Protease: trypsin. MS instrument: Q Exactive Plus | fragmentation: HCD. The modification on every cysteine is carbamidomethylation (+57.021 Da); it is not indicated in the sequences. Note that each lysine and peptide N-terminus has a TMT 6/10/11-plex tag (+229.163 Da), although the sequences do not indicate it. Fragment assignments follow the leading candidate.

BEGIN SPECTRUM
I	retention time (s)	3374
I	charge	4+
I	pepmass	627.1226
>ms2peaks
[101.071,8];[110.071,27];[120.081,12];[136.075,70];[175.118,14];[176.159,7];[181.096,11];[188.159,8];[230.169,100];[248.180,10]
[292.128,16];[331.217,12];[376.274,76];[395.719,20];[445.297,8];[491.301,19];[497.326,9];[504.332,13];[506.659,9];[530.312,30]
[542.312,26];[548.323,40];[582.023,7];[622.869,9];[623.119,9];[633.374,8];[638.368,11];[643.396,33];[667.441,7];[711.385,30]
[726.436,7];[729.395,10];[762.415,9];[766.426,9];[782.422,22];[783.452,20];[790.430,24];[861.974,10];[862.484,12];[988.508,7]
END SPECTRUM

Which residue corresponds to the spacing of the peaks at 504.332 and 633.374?
The gap comes to 129.042. The residue that fits is glutamate (E), residue mass 129.043.

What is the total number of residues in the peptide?
A total of 13 residues.

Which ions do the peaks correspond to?
101.071 imm. Q | 120.081 imm. F | 230.169 whole tag | 376.274 y1 | 445.297 b5+++ | 504.332 y2 | 506.659 b7+++ | 582.023 b9+++ | 622.869 parent-NH3++++ | 623.119 parent-NH3++++ isotope | 633.374 y3 | 667.441 b5++ | 762.415 y4 | 988.508 y6

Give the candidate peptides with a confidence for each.
LKEFKPSPEEEQK (0.99)